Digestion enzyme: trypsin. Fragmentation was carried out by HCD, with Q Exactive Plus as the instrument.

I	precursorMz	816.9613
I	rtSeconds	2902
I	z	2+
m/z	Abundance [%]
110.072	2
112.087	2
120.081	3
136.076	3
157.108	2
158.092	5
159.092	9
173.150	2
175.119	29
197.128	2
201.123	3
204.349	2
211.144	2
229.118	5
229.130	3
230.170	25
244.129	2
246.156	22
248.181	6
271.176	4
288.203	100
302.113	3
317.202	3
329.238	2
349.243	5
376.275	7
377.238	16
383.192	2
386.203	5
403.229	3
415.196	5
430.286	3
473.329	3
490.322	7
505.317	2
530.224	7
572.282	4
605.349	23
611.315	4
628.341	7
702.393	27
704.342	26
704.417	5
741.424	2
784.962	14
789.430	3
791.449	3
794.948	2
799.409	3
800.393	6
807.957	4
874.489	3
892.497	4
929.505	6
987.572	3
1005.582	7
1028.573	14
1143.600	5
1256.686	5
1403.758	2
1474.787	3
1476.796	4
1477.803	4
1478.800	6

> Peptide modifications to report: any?
Modified: yes (a TMT 6/10/11-plex tag on the N-terminus).

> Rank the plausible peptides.
- (+229.16)-FLDVSTLPVGEAR	99%

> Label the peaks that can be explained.
y1 at 175.119 | whole tag at 230.170 | b3 at 605.349 | y2 at 246.156 | b1 at 377.238 | y10 at 1028.573 | y6 at 628.341 | b2 at 490.322 | b7 at 1005.582 | y9 at 929.505 | a1 at 349.243 | y1-NH3 at 158.092 | y11 at 1143.600 | y12 at 1256.686 | y4-NH3 at 415.196 | b4 at 704.417 | b6 at 892.497 | precursor-H2O++ at 807.957 | y6-NH3 at 611.315 | b7-H2O at 987.572 | F immonium at 120.081 | b6-H2O at 874.489 | b5 at 791.449 | y2-NH3 at 229.130 | int PVGE at 383.192 | y1-H2O at 157.108 | R-NH3 immonium at 112.087 | y7 at 741.424

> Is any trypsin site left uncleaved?
Missed sites: 0.

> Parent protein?
Uncharacterized protein (DQK91_11545, A0A6P1ZFL5), residues 50 to 62.

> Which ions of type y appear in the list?
y1, y2, y6, y7, y9, y10, y11 and y12.